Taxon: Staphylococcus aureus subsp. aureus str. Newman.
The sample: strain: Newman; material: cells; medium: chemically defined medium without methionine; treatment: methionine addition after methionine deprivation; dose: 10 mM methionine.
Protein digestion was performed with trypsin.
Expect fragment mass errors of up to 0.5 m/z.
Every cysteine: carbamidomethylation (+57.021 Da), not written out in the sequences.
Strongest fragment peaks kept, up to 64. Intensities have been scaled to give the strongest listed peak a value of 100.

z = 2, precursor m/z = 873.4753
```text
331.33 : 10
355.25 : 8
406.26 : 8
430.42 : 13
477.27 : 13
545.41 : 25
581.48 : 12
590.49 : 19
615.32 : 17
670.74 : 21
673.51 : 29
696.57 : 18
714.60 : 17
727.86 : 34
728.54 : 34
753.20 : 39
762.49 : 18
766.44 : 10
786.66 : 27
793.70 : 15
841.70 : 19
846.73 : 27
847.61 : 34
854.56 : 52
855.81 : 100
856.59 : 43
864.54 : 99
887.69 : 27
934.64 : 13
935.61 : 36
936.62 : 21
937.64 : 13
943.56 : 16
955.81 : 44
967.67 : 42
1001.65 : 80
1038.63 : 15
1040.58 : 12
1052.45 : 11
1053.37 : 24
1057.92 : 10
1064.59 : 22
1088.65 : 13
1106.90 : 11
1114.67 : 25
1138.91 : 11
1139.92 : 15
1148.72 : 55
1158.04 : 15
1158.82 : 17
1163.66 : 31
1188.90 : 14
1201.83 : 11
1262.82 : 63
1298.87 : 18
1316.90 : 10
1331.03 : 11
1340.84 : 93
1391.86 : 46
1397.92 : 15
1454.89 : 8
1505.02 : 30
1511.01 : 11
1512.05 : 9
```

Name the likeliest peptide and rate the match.
QLIENFNTLQDVLAK, probability 99%

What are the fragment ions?
331.33 -> y3, 355.25 -> b3, 430.42 -> y4, 545.41 -> y5, 581.48 -> b5-NH3, 673.51 -> y6, 696.57 -> y12^2, 728.54 -> b6-NH3, 753.20 -> y13^2, 786.66 -> y7, 864.54 -> prec-H2O^2, 887.69 -> y8, 943.56 -> b8-NH3, 1001.65 -> y9, 1148.72 -> y10, 1201.83 -> b10, 1262.82 -> y11, 1316.90 -> b11, 1391.86 -> y12, 1397.92 -> b12-H2O, 1505.02 -> y13, 1511.01 -> b13-H2O, 1512.05 -> b13-H2O 13C

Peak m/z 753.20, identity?
The peak at m/z 753.20 belongs to y13^2, i.e. the last 13 residues (IENFNTLQDVLAK), charge 2+.